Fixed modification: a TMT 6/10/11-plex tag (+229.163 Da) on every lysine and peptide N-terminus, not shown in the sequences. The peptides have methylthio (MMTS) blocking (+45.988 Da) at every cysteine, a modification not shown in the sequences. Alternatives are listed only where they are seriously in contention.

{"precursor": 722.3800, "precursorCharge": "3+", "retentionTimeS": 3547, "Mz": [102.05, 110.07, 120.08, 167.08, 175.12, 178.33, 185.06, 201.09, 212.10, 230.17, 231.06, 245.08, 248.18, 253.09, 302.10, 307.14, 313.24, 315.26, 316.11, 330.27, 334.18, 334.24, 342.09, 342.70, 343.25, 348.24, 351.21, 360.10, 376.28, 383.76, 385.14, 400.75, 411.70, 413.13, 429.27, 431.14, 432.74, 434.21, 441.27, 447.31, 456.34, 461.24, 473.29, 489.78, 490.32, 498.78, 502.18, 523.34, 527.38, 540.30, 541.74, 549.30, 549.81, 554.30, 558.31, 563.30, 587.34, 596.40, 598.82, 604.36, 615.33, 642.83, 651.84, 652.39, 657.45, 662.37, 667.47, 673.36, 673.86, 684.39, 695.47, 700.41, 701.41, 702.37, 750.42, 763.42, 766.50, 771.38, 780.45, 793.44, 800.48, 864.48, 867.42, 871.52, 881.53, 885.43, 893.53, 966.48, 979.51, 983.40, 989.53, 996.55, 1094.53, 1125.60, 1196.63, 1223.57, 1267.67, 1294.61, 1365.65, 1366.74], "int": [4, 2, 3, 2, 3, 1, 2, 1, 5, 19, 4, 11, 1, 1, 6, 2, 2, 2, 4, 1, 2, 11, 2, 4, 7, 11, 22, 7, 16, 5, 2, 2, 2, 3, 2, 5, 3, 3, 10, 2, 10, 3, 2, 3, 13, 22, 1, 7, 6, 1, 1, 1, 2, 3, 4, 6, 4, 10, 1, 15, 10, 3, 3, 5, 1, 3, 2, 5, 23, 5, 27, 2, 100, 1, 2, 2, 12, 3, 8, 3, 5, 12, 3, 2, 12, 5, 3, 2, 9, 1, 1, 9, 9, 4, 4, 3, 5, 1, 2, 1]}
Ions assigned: 376.28: y1+ | 490.32: y2+ | 604.36: y3+ | 701.41: y4+ | 351.21: y4++ | 800.48: y5+ | 400.75: y5++ | 871.52: y6+ | 343.25: b1+ | 456.34: b2+ | 527.38: b3+ | 793.44: b5+ | 864.48: b6+ | 979.51: b7+ | 1094.53: b8+ | 1223.57: b9+ | 1294.61: b10+ | 1365.65: b11+ | 473.29: y2-NH3+ | 587.34: y3-NH3+ | 684.39: y4-NH3+ | 342.70: y4-NH3++ | 596.40: b4-H3PO4+ | 695.47: b5-H3PO4+ | 766.50: b6-H3PO4+ | 881.53: b7-H3PO4+ | 996.55: b8-H3PO4+ | 1125.60: b9-H3PO4+ | 1196.63: b10-H3PO4+ | 1267.67: b11-H3PO4+ | 1366.74: b12-H3PO4+ | 315.26: a1+ | 201.09: EA internal | 212.10: PN internal | 231.06: DD internal | 245.08: DE internal | 302.10: ADD internal | 316.11: DEA internal | 342.09: DDE-H2O internal | 360.10: DDE internal | 431.14: ADDE internal | 102.05: E immonium | 230.17: intact tag
Sequence: LIAS[Phospho]VADDEAAVPNNK
Reliability: confident
Modifications: phosphorylation on S4; Elemental formula: C85[13C]8H156N21[15N]2O33P; Theoretical neutral mass: 2164.1183 Da; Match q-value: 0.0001; Species: Mus musculus; Neutral mass: 2164.118 Da

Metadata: Source species: Mus musculus. Sample details: strain: C57BL/6J; material: quadriceps muscle; extract: TiO2 phosphopeptide enrichment (acetyl-lysine flow-through); sex: male; mixed groups: young, aged, aged + Corylin, pooled reference. Protease used: trypsin. Note that the instrument was Orbitrap Fusion Lumos.